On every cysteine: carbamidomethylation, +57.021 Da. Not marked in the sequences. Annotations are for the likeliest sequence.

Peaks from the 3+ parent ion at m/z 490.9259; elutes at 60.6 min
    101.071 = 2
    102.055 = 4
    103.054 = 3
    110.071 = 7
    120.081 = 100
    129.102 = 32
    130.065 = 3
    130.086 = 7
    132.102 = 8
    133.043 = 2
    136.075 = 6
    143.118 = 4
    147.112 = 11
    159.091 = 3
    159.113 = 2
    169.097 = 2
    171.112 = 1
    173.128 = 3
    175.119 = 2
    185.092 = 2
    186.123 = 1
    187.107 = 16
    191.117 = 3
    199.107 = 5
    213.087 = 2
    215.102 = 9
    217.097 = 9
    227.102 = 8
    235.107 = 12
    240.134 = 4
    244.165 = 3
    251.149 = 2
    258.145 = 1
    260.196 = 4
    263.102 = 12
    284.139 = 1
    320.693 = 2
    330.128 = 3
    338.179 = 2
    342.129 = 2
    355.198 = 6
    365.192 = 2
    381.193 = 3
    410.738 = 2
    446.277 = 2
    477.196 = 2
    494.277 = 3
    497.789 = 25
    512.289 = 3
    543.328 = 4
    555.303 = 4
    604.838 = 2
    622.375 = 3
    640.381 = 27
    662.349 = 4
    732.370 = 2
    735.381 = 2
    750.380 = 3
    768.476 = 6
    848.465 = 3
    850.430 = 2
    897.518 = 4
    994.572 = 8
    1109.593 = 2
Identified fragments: y1 +K at 147.11 | y2 +L at 260.20 | y3 +W at 446.28 | y4 +P at 543.33 | y5 +P at 640.38 | y5(2+) at 320.69 | y6 +K at 768.48 | y7 +E at 897.52 | y8 +P at 994.57 | y8(2+) at 497.79 | y9 +D at 1109.59 | y9(2+) at 555.30 | y10(2+) +V at 604.84 | y11(2+) +D at 662.35 | b2 +FD at 263.10 | b4 +VD at 477.20 | y1-H2O at 129.10 | y1-NH3 at 130.09 | a2 at 235.11 | internal DP-CO at 185.09 | internal DV-CO at 187.11 | internal PE-CO at 199.11 | internal DP at 213.09 | internal DV at 215.10 | internal PE at 227.10 | internal EK-H2O at 240.13 | internal EK at 258.15 | internal PW at 284.14 | internal DVD at 330.13 | internal DPE at 342.13 | internal PEK at 355.20 | internal PPW at 381.19 | internal PPWL at 494.28 | internal PEKPPW at 735.38 | immonium E at 102.06 | immonium F at 120.08 | immonium W at 159.09
Interpretation: FDVDPEKPPWLK
Chance of being right: 0.99
Elemental formula: C71H103N15O19
Monoisotopic mass: 1469.7555 Da
Error: +0.3 ppm
Share of listed intensity explained: 80%
Bond coverage: 11 of 11
From protein: Fibrous sheath-interacting protein 2 (FSIP2, Q5CZC0)
Location: 1236-1247
Neutral mass: 1469.756 Da
Residues whose order the peaks leave open: none

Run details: Taxonomy: Homo sapiens. Experimental condition: material: ejaculated spermatozoa. Fragmentation | HCD.